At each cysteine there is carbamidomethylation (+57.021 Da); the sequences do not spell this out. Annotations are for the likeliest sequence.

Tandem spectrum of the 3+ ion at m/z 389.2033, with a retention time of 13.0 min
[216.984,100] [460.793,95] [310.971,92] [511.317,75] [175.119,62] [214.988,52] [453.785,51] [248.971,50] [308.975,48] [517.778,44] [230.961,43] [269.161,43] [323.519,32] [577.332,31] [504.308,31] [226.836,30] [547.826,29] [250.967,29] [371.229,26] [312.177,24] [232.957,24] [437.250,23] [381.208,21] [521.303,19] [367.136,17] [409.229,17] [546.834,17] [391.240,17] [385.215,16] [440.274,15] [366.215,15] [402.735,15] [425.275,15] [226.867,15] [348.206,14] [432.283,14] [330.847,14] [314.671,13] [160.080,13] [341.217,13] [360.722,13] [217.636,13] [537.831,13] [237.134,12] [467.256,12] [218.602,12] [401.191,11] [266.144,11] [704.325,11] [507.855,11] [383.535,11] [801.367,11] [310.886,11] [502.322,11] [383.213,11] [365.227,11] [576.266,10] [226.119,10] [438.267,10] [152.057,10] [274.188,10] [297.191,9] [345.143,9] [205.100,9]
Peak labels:
y1: 175.119
y2: 312.177
y3: 440.274
y4: 577.332
y6^2: 402.735
y7^2: 467.256
y8^2: 517.778
a2: 205.100
Possible identities:
1. MTENIHKHR [good, 90%]
Modifications: none
Elemental formula: C48H80N18O14S
Calculated mass: 1164.5822 Da
Error: +5.0 ppm
Bonds covered: 7 of 8
Source protein: GMP synthase [glutamine-hydrolyzing] (guaA, P64295)
Residues: 1-9
Taxon: Escherichia coli
Residues whose order the peaks leave open: N4-I5

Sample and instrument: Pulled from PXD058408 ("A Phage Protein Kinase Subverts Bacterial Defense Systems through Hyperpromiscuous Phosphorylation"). The sample analysed here came from Escherichia coli. Experimental condition: material: cells. Proteins were subjected to digestion with trypsin. MS2 fragmentation method: HCD.